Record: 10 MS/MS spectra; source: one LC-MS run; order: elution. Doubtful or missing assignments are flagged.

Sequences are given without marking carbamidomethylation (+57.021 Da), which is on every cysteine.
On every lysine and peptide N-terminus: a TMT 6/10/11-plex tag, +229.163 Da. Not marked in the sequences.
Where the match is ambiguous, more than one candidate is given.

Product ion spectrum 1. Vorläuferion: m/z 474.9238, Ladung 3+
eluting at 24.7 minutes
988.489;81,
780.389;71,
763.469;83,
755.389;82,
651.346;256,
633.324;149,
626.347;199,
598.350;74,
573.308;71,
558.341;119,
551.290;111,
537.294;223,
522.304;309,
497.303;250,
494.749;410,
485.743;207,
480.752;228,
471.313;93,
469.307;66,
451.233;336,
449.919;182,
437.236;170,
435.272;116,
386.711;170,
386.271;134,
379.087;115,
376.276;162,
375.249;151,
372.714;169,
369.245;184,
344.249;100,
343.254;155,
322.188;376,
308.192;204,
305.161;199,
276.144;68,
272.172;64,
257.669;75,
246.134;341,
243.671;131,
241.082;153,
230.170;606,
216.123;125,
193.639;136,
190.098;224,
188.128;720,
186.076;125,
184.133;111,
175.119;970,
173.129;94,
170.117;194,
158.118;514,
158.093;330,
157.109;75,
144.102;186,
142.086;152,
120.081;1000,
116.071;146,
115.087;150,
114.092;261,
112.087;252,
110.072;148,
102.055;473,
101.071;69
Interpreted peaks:
mz,ion
175.119,y1 +R
322.188,y2 +F
435.272,y3 +L
522.304,y4 +S
651.346,y5 +E
780.389,y6 +E
386.271,b1 +R
193.639,b1++
257.669,b2++ +Q
386.711,b4++ +EE
451.233,b5++ +E
988.489,b6 +S
494.749,b6++
551.290,b7++ +L
157.109,y1-H2O
158.093,y1-NH3
305.161,y2-NH3
497.303,b2-NH3
626.347,b3-NH3
755.389,b4-NH3
485.743,b6-H2O++
101.071,imm(Q)
102.055,imm(E)
112.087,imm(R-NH3)
120.081,imm(F)
230.170,intact tag
Assignment: RQEEESLFR
Confidence: high

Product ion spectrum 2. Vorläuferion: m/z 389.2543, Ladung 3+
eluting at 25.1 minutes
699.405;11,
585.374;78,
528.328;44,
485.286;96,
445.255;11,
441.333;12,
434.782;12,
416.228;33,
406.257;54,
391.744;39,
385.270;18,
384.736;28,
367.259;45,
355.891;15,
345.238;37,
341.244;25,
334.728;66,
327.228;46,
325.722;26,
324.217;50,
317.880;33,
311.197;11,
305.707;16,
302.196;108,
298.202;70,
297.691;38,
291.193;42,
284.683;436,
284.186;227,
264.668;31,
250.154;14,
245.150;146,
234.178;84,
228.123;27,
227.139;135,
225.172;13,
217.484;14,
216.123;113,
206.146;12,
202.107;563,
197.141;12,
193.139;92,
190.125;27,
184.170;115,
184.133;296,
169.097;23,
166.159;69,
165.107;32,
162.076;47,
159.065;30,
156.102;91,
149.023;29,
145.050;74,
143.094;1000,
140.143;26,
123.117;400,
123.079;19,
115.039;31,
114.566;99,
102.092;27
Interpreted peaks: none made
Assignment: no confident match

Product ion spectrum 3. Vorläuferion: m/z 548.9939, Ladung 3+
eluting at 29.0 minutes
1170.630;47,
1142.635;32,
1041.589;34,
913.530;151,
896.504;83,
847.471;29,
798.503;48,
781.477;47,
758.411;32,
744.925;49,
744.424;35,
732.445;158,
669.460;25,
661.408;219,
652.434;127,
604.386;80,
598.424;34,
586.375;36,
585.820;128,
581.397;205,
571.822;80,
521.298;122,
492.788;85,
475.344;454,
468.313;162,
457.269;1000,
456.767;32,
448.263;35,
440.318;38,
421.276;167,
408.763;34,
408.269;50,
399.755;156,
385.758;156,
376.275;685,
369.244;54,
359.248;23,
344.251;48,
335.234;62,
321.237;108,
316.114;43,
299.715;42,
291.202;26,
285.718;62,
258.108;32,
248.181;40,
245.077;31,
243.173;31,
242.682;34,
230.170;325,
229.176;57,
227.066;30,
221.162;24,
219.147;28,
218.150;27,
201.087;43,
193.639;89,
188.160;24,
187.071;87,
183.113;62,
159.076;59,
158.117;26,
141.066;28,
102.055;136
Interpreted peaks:
mz,ion
376.275,y1 +K
475.344,y2 +V
604.386,y3 +E
661.408,y4 +G
732.445,y5 +A
847.471,y6 +D
193.639,b1++ +R
243.173,b2++ +V
598.424,b3 +L
299.715,b3++
669.460,b4 +A
335.234,b4++
798.503,b5 +E
399.755,b5++
913.530,b6 +D
457.269,b6++
492.788,b7++ +A
1041.589,b8 +G
521.298,b8++
1170.630,b9 +E
585.820,b9++
359.248,y1-NH3
586.375,y3-H2O
1142.635,y9-H2O
571.822,y9-H2O++
468.313,b2-NH3
581.397,b3-NH3
291.202,b3-NH3++
652.434,b4-NH3
781.477,b5-NH3
896.504,b6-NH3
448.263,b6-H2O++
159.076,internal-DA-CO
187.071,internal-DA
201.087,internal-AE
227.066,internal-ED-H2O
245.077,internal-ED
258.108,internal-AGE
316.114,internal-AED
102.055,imm(E)
230.170,intact tag
Assignment: RVLAEDAGEVK
Confidence: high

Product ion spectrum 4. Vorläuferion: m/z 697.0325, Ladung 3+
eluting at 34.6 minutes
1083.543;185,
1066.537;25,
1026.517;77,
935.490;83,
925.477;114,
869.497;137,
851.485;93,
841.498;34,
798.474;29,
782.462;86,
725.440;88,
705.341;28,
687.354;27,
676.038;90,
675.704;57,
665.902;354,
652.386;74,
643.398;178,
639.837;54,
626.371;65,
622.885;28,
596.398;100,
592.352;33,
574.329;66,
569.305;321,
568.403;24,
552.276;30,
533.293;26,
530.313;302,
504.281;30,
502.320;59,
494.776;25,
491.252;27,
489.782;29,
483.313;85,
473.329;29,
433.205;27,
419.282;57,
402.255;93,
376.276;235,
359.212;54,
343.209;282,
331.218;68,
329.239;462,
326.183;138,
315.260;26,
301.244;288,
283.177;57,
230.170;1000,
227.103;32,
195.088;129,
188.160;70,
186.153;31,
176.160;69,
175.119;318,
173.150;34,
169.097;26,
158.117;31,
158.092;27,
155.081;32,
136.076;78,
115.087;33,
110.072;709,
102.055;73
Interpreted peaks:
mz,ion
175.119,y1 +R
343.209,y3 +PA
569.305,y5 +PE
925.477,y9
1026.517,y10 +T
1083.543,y11 +G
329.239,b1 +V
483.313,b3 +PG
596.398,b4 +I
725.440,b5 +E
782.462,b6 +G
869.497,b7 +S
639.837,b12++
158.092,y1-NH3
326.183,y3-NH3
552.276,y5-NH3
851.485,b7-H2O
494.776,b8-H2O++
301.244,a1
568.403,a4
841.498,a7
155.081,internal-PG
169.097,internal-PA
195.088,internal-HG
227.103,internal-EP
102.055,imm(E)
110.072,imm(H)
230.170,intact tag
Assignment: VPGIEGSHGTGGLEPEPAR
Confidence: high

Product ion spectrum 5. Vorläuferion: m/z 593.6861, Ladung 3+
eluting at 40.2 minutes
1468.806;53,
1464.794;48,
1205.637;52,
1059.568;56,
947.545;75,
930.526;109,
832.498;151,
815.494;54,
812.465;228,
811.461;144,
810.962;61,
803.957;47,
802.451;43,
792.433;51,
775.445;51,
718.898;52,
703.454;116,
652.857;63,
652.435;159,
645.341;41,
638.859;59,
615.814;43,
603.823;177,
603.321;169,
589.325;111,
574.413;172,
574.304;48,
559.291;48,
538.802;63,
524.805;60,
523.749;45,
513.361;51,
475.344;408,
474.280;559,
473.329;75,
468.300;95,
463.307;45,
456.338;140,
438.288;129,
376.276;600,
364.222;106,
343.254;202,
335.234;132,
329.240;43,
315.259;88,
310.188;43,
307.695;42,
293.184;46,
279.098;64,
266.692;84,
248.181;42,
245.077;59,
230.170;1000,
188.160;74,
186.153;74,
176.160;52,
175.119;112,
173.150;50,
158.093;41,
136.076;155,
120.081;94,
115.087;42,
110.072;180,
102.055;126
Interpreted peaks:
mz,ion
376.276,y1 +K
475.344,y2 +V
574.413,y3 +V
703.454,y4 +E
832.498,y5 +E
718.898,y10++
343.254,b1 +L
456.338,b2 +I
513.361,b3 +G
335.234,b4++ +R
947.545,b6 +YD
474.280,b6++
538.802,b7++ +E
1205.637,b8 +E
603.321,b8++
652.857,b9++ +V
652.435,b4-NH3
815.494,b5-NH3
930.526,b6-NH3
1059.568,b7-NH3
315.259,a1
245.077,internal-DE
279.098,internal-YD
102.055,imm(E)
136.076,imm(Y)
230.170,intact tag
603.823,b8++ iso1
Assignment: LIGRYDEEVVK
Confidence: high

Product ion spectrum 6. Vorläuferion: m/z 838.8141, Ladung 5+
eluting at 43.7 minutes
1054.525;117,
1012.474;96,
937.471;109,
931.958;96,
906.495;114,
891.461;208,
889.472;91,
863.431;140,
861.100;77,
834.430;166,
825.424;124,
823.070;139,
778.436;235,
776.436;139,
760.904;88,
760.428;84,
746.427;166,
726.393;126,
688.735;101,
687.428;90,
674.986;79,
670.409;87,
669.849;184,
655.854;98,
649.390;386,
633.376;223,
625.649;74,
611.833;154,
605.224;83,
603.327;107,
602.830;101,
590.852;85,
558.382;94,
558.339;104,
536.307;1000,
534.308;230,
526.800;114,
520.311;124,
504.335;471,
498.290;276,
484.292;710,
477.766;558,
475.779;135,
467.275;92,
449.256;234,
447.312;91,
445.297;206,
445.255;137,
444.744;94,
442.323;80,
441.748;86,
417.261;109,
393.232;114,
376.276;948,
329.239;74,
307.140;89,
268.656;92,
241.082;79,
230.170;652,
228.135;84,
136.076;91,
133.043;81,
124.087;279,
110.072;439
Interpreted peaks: none made
Assignment: no reliable match

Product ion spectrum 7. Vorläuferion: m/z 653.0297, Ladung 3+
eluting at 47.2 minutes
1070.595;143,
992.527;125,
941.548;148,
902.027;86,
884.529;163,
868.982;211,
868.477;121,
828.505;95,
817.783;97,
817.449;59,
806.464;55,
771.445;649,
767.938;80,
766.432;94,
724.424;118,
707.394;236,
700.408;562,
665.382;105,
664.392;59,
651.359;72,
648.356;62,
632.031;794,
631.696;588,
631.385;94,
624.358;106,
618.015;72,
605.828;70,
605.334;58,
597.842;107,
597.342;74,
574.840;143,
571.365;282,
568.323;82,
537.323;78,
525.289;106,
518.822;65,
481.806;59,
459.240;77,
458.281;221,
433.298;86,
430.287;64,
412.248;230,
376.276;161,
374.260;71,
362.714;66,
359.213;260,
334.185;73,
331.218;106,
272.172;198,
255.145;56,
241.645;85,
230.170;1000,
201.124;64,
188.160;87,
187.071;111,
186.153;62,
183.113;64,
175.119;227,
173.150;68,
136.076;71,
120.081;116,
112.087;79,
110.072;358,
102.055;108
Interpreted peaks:
mz,ion
175.119,y1 +R
272.172,y2 +P
359.213,b1 +E
458.281,b2 +V
571.365,b3 +L
700.408,b4 +E
771.445,b5 +A
884.529,b6 +L
941.548,b7 +G
1070.595,b8 +E
255.145,y2-NH3
525.289,y4-NH3
624.358,y5-NH3
724.424,y6-CH4SO
331.218,a1
430.287,a2
631.696,prec-CH4SO+++
102.055,imm(E)
112.087,imm(R-NH3)
230.170,intact tag
632.031,prec-CH4SO+++ iso1
Assignment: EVLEALGEVM(+15.99)VNRPR
Confidence: high

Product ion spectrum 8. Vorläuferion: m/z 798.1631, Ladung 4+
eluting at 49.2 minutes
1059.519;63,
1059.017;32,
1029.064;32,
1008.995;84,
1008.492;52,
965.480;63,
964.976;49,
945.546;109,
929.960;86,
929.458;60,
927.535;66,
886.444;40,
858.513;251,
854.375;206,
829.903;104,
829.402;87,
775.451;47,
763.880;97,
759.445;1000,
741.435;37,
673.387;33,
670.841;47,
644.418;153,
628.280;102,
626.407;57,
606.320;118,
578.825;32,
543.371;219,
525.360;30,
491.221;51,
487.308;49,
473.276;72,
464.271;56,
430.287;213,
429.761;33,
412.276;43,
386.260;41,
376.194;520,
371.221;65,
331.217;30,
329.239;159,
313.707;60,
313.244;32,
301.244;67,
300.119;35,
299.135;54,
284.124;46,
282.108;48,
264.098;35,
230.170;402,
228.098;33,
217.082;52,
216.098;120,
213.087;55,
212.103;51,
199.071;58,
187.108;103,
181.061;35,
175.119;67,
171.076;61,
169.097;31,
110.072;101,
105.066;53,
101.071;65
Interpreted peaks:
mz,ion
175.119,y1 +R
376.194,y4 +GGS
491.221,y5 +D
628.280,y6 +H
854.375,y8 +PE
606.320,y9++ +K
670.841,y10++ +E
763.880,y11++ +W
829.402,y12++ +M
929.458,y14++ +SL
964.976,y15++ +A
1008.492,y16++ +S
1059.017,y17++ +T
329.239,b1 +V
430.287,b2 +T
543.371,b3 +L
644.418,b4 +T
759.445,b5 +D
858.513,b6 +V
945.546,b7 +S
412.276,b2-H2O
525.360,b3-H2O
626.407,b4-H2O
741.435,b5-H2O
927.535,b7-H2O
301.244,a1
169.097,internal-VS-H2O
187.108,internal-VS
199.071,internal-TD-H2O
216.098,internal-SQ
217.082,internal-TD
487.308,internal-EK
673.387,internal-WEK
101.071,imm(Q)
110.072,imm(H)
230.170,intact tag
829.903,y12++ iso1
929.960,y14++ iso1
965.480,y15++ iso1
1008.995,y16++ iso1
1059.519,y17++ iso1
Assignment: VTLTDVSQTSASLMWEKPEHDGGSR
Confidence: high

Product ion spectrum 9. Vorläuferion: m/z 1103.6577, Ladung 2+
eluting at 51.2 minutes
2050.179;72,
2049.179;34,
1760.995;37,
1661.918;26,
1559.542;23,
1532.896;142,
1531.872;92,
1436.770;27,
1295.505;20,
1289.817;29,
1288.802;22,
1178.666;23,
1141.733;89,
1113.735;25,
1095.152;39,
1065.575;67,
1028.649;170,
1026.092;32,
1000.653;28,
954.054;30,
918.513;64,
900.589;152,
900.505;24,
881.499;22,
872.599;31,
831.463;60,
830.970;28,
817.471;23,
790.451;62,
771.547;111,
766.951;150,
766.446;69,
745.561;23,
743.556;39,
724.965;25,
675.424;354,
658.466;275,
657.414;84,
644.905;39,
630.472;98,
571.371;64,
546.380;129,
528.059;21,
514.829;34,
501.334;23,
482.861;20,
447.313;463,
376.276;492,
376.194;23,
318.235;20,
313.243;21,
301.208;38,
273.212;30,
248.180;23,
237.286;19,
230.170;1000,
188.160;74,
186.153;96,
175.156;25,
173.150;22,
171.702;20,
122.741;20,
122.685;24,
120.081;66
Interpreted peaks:
mz,ion
376.276,y1 +K
447.313,y2 +A
546.380,y3 +V
675.424,y4 +E
790.451,y5 +D
918.513,y6 +Q
1065.575,y7 +F
1178.666,y8 +L
301.208,b1 +A
658.466,b2 +K
771.547,b3 +L
900.589,b4 +E
1028.649,b5 +Q
1141.733,b6 +L
571.371,b6++
1288.802,b7 +F
644.905,b7++
766.446,b9++ +QD
830.970,b10++ +E
657.414,y4-H2O
900.505,y6-H2O
273.212,a1
630.472,a2
743.556,a3
872.599,a4
1000.653,a5
1113.735,a6
1095.152,prec-NH3++
120.081,imm(F)
230.170,intact tag
Assignment: AKLEQLFQDEVAK
Confidence: high

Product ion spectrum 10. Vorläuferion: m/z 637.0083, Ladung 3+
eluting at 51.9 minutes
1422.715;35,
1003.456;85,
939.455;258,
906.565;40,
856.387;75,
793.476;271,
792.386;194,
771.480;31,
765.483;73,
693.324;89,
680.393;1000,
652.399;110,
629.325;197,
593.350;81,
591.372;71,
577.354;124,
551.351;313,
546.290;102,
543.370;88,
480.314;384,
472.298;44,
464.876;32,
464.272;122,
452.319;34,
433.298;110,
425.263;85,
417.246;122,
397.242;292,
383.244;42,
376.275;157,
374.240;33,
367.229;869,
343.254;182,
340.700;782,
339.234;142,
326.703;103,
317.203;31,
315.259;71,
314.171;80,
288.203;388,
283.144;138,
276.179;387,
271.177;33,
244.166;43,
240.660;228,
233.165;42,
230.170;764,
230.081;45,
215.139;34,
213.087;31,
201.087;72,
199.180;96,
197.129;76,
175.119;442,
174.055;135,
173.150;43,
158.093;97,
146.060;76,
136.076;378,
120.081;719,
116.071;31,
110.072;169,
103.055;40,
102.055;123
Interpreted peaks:
mz,ion
175.119,y1 +R
288.203,y2 +L
417.246,y3 +E
546.290,y4 +E
693.324,y5 +M(+15.99)
856.387,y6 +Y
1003.456,y7 +F
367.229,b1 +H
480.314,b2 +I
240.660,b2++
551.351,b3 +A
276.179,b3++
680.393,b4 +E
340.700,b4++
793.476,b5 +L
397.242,b5++
906.565,b6 +I
158.093,y1-NH3
271.177,y2-NH3
629.325,y5-CH4SO
792.386,y6-CH4SO
939.455,y7-CH4SO
339.234,a1
452.319,a2
652.399,a4
765.483,a5
201.087,internal-AE
314.171,internal-IAE
102.055,imm(E)
110.072,imm(H)
120.081,imm(F)
136.076,imm(Y)
230.170,intact tag
Assignment: HIAELIFYM(+15.99)EELR
Confidence: high

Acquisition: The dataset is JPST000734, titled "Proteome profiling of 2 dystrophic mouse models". The specimen is from Mus musculus. The sample: strain: C57BL/6 background; material: tibialis anterior muscle; health: mixed: healthy and Duchenne muscular dystrophy models; multiplexed genotypes: wild type, mdx, mdx52 (3 mice each); fraction: IEF fraction 66. The digesting enzyme was trypsin. The instrument was Q Exactive, and the fragmentation method was HCD.